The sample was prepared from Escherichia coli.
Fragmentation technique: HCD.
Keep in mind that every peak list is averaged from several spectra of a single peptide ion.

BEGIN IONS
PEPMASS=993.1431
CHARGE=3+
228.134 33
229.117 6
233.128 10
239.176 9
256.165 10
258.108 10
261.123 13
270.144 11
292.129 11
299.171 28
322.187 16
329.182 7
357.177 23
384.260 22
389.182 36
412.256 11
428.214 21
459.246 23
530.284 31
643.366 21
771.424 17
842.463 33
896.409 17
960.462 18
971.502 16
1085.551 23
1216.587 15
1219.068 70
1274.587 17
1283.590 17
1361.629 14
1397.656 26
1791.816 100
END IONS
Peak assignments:
322.19  y2
459.25  y3
530.28  y4
643.37  y5
771.42  y6
842.46  y7
971.50  y8
1085.55  y9
1216.59  y10
1791.82  y15
896.41  y15(2+)
960.46  y16(2+)
1219.07  y20(2+)
1283.59  y21(2+)
1361.63  y23(2+)
256.17  b3
412.26  b5
1274.59  y21-H2O(2+)
384.26  a5
228.13  int(AGV)
229.12  int(VE)
233.13  int(PY-CO)
258.11  int(QE)
261.12  int(PY)
292.13  int(YQ)
357.18  int(AGVE)
389.18  int(PYQ)
Interpretation: AIAGVEPYQEKPGEEYMNEAQLAHFR
P(correct): 0.99
Modifications: none; Explained intensity: 86%; Protein's organism: Escherichia coli